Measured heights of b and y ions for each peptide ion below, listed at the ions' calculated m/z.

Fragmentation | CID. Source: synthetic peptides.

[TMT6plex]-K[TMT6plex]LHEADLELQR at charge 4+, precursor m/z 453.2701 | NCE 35
175.1190 30 y1
208.6344 10 y3++
279.8619 40 b3+++
303.1775 90 y2
322.8761 330 b4+++
329.6978 50 y5++
346.5551 430 b5+++
350.7597 40 b2++
384.8974 999 b6+++
416.2616 380 y3
419.2892 380 b3++
422.7298 210 y7++
465.6063 230 b8+++
483.8105 170 b4++
503.3010 40 b9+++
519.3290 100 b5++
545.3042 310 y4
545.9872 110 b10+++
555.7805 10 y9++
576.8425 769 b6++
633.3845 250 b7++
658.3882 100 y5
697.9058 210 b8++
754.4479 10 b9++
773.4152 130 y6
844.4523 30 y7

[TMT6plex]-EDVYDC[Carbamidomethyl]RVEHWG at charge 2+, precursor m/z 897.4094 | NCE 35
359.2128 50 b1
399.1775 30 y3
474.2397 250 b2
528.2201 10 y4
529.7272 10 y8++
573.3082 60 b3
584.2687 30 b7++
627.2885 30 y5
633.8029 20 b8++
698.3242 150 b9++
736.3715 70 b4
766.8537 220 b10++
783.3896 30 y6
851.3984 999 b5
859.8934 250 b11++
943.4203 839 y7
1058.4473 40 y8
1167.5302 40 b7
1221.5106 60 y9
1266.5986 10 b8
1320.5790 200 y10
1395.6412 60 b9
1435.6060 40 y11
1532.7001 20 b10

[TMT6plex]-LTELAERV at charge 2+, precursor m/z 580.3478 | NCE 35
274.1874 500 y2
343.2543 375 b1
444.3019 125 b2
521.8083 999 b7++
573.3445 749 b3
587.3511 624 y5
686.4286 500 b4
716.3937 125 y6
757.4657 749 b5
817.4414 749 y7
886.5083 999 b6

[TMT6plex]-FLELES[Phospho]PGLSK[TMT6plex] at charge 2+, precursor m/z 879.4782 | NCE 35
376.2757 130 y1
377.2386 100 b1
463.3078 120 y2
490.3227 80 b2
570.2992 10 y8++
576.3918 60 y3
619.3653 170 b3
633.4133 40 y4
634.8205 20 y9++
691.3625 210 y10++
730.4661 999 y5
732.4493 559 b4
861.4919 689 b5
897.4644 30 y6
1026.5070 20 y7
1028.4904 10 b6
1139.5911 50 y8
1182.5646 20 b8
1268.6337 20 y9
1295.6486 50 b9
1381.7178 30 y10
1382.6807 30 b10